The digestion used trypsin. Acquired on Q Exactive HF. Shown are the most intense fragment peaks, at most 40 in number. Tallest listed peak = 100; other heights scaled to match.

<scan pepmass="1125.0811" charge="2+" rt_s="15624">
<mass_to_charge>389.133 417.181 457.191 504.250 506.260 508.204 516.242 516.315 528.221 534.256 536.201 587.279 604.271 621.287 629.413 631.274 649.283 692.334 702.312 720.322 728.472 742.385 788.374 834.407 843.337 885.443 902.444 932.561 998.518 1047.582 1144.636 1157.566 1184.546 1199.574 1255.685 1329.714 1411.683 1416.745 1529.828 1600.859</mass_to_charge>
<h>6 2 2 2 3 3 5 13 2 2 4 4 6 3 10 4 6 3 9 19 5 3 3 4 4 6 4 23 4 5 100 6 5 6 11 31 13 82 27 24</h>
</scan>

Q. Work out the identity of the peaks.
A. 516.315 -> y5, 728.472 -> y7, 932.561 -> y9, 1047.582 -> y10, 1144.636 -> y11, 1329.714 -> y13, 1416.745 -> y14, 1529.828 -> y15, 1600.859 -> y16, 389.133 -> b4, 536.201 -> b5, 649.283 -> b6, 720.322 -> b7, 1255.685 -> y12-NH3, 631.274 -> b6-H2O, 702.312 -> b7-H2O, 1184.546 -> b12-H2O, 508.204 -> a5, 621.287 -> a6, 516.242 -> int. PDGFV

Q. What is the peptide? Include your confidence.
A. DTGDFLAISGQPDGFVLGQALK
Confidence in the match: 99%

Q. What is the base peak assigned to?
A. At m/z 1144.636 the ion is y11, which denotes the last 11 residues (PDGFVLGQALK), charge 1+.